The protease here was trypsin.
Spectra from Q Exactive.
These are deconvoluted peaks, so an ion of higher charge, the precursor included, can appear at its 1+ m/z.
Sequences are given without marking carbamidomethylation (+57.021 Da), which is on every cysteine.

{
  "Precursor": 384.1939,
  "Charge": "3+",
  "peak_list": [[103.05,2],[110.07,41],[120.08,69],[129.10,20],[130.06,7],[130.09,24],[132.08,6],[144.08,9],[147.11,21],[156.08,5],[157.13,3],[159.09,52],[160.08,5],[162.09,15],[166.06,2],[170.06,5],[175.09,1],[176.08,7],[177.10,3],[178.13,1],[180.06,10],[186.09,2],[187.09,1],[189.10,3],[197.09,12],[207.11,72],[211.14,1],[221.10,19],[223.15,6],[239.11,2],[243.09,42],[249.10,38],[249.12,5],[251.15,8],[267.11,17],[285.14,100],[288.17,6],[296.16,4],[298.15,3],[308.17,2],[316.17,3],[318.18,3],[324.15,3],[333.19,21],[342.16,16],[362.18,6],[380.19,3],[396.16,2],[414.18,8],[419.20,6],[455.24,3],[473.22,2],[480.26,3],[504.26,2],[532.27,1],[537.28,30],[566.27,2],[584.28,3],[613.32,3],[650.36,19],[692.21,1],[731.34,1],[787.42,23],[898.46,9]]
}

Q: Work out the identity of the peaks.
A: 147.11 = y1 +K, 333.19 = y2 +W, 480.26 = y3 +F, 537.28 = y4 +G, 650.36 = y5 +L, 787.42 = y6 +H, 532.27 = y8++ +FE, 129.10 = y1-H2O, 130.09 = y1-NH3, 316.17 = y2-NH3, 898.46 = y7-H2O, 207.11 = a2, 223.15 = int. HL-CO, 239.11 = int. EH-CO, 249.10 = int. EH-H2O, 251.15 = int. HL, 267.11 = int. EH, 308.17 = int. HLG, 318.18 = int. LGF, 362.18 = int. EHL-H2O, 380.19 = int. EHL, 396.16 = int. FEH-H2O, 414.18 = int. FEH, 455.24 = int. HLGF, 504.26 = int. LGFW, 110.07 = Imm-H, 120.08 = Imm-F, 159.09 = Imm-W

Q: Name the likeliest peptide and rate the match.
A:
  SFEHLGFWK (99%)

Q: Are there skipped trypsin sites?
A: The peptide contains none.

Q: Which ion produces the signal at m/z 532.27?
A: The peak at m/z 532.27 is assigned to y8++, which represents the last 8 residues (FEHLGFWK), charge 2+.

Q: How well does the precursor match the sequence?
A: Error in ppm: -0.7 (calculated m/z 384.1942).